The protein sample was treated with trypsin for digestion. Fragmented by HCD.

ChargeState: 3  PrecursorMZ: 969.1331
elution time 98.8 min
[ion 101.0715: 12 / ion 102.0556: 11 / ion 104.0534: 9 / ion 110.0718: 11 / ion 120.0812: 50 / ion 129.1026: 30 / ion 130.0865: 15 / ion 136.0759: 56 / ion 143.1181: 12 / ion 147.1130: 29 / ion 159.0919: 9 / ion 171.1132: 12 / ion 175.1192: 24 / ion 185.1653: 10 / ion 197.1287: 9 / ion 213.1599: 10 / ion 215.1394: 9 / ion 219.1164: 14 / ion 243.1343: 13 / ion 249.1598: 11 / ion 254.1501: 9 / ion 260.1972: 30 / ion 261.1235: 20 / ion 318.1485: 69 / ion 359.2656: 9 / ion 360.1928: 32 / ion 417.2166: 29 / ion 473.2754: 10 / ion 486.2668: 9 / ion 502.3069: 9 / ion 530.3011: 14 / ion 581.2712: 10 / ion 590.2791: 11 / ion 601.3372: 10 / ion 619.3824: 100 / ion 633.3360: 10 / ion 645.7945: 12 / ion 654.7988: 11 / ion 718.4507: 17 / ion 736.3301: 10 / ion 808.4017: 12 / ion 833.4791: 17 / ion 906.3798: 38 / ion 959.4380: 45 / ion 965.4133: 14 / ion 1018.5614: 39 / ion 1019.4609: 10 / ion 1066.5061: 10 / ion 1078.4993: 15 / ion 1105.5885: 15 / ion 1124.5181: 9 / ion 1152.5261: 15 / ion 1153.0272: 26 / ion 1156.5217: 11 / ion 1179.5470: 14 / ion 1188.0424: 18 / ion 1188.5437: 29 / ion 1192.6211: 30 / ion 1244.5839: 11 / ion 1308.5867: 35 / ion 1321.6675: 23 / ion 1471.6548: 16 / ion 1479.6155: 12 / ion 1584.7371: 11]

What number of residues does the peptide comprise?
Peptide length = 27 residues.

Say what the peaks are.
147.1130: y1, 260.1972: y2, 359.2656: y3, 619.3824: y5, 718.4507: y6, 833.4791: y7, 1018.5614: y9, 1105.5885: y10, 1192.6211: y11, 1321.6675: y12, 486.2668: b6, 633.3360: b7, 965.4133: b10, 1078.4993: b11, 1179.5470: b12, 590.2791: b12++, 1308.5867: b13, 654.7988: b13++, 1471.6548: b14, 736.3301: b14++, 1584.7371: b15, 129.1026: y1-H2O, 130.0865: y1-NH3, 581.2712: b12-H2O++, 645.7945: b13-H2O++, 185.1653: int(VL-CO), 197.1287: int(VP), 213.1599: int(VL), 215.1394: int(LT), 243.1343: int(LE), 261.1235: int(PY), 360.1928: int(VPY), 473.2754: int(PYVL), 101.0715: Q immonium, 102.0556: E immonium, 120.0812: F immonium, 136.0759: Y immonium

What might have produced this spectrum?
KGAASAFGC[Carbamidomethyl]DLTEYLESSGQDVPYVLK
Assignment confidence: 0.99

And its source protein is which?
Rho GTPase-activating protein 31 (ARHGAP31, Q2M1Z3), residues 13 to 39.